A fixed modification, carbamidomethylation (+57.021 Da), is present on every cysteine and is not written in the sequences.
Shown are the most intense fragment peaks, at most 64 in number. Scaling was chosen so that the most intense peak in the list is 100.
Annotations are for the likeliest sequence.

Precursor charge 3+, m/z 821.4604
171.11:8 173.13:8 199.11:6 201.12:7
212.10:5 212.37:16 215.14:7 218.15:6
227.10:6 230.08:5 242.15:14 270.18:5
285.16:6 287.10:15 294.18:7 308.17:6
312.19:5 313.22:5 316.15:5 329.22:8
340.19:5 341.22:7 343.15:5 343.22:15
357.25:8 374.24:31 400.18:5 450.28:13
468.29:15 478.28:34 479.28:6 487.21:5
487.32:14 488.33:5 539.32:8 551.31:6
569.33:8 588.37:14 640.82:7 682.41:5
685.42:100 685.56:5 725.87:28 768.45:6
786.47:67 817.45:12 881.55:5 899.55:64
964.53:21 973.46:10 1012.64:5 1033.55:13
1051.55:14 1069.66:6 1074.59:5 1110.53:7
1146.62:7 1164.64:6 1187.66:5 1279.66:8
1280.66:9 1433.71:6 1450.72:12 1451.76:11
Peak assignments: 218.15 = y2 +AK, 374.24 = y3 +K[+27.9949], 487.32 = y4 +L, 588.37 = y5 +T, 685.42 = y6 +P, 343.22 = y6²⁺, 786.47 = y7 +T, 899.55 = y8 +L, 450.28 = y8²⁺, 1012.64 = y9 +L, 1069.66 = y10 +G, 1146.62 = y21²⁺, 171.11 = b2 +GI, 242.15 = b3 +A, 341.22 = b4 +V, 478.28 = b5 +H, 817.45 = b8 +PEL, 964.53 = b9 +F, 1051.55 = b10 +S, 1164.64 = b11 +I, 1279.66 = b12 +D, 1450.72 = b14 +NG, 725.87 = b14²⁺, 201.12 = y2-NH3, 768.45 = y7-H2O, 881.55 = y8-H2O, 1033.55 = b10-H2O, 1433.71 = b14-NH3, 313.22 = a4, 199.11 = internal TP, 215.14 = internal LT, 227.10 = internal PE, 230.08 = internal DN, 270.18 = internal LK[+27.9949], 285.16 = internal NGL, 287.10 = internal DNG, 294.18 = internal LTP-H2O, 308.17 = internal AVH, 312.19 = internal LTP, 316.15 = internal SID, 340.19 = internal PEL, 400.18 = internal IDNG, 539.32 = internal PTLK[+27.9949]A, 1280.66 = b12 13C
Proposed peptide: GIAVHPELFSIDNGLLTPTLK[+27.9949]AK - 0.90
Elemental formula: C113H184N28O33 | Precursor error: +0.5 ppm | Bonds covered: 18 of 22 | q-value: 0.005 | Order not shown by the fragments: G1-I2, P6-L8, A22-K23

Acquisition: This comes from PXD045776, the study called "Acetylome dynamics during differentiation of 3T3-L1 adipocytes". Material from Mus musculus was analysed. The sample: strain: 3T3-L1; material: differentiating adipocyte cells; extract: acetyl-lysine peptide immunoaffinity enrichment. Digestion protease: trypsin. The mass spectrometer was Q Exactive HF.